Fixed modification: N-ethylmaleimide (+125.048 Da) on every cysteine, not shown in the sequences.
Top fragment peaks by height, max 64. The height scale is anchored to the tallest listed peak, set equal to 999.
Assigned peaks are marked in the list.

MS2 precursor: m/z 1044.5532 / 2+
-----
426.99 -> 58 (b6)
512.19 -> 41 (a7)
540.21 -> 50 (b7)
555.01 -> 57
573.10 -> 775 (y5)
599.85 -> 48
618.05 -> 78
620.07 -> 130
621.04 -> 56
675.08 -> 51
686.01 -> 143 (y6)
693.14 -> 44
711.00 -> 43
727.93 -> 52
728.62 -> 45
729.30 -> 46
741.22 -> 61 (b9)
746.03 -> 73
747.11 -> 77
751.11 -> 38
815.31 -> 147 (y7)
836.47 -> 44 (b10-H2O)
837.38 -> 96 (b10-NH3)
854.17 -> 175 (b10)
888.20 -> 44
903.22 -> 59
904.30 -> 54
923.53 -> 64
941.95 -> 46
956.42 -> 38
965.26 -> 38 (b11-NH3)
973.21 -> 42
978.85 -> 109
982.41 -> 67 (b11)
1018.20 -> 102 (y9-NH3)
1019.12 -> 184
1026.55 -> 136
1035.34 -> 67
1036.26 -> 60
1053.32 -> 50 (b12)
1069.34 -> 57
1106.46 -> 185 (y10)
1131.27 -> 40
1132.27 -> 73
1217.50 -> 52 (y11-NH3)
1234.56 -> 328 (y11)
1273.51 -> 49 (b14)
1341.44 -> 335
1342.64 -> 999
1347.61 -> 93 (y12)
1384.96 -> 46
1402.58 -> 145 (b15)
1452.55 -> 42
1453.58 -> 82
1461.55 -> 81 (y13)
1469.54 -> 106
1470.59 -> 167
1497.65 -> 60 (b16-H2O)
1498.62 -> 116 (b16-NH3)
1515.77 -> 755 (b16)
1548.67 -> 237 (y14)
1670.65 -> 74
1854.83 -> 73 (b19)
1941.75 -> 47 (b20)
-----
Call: AAVAGGISNIQAGYEIPELSK (confident, 99%)
Modifications: none; Chemical formula: C92H150N24O31; Monoisotopic mass: 2087.0899 Da; Precursor error: +0.9 ppm; Intensity explained: 52%; Bonds covered: 12 of 20; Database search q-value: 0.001; Precursor neutral mass: 2087.092 Da; Order taken from the database: A1-G6, G13-Y14, P17-L19

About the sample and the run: Proteins were proteolysed with trypsin. Fragmentation: CID; instrument: Orbitrap Fusion Lumos. Fragment tolerance: 0.5 m/z.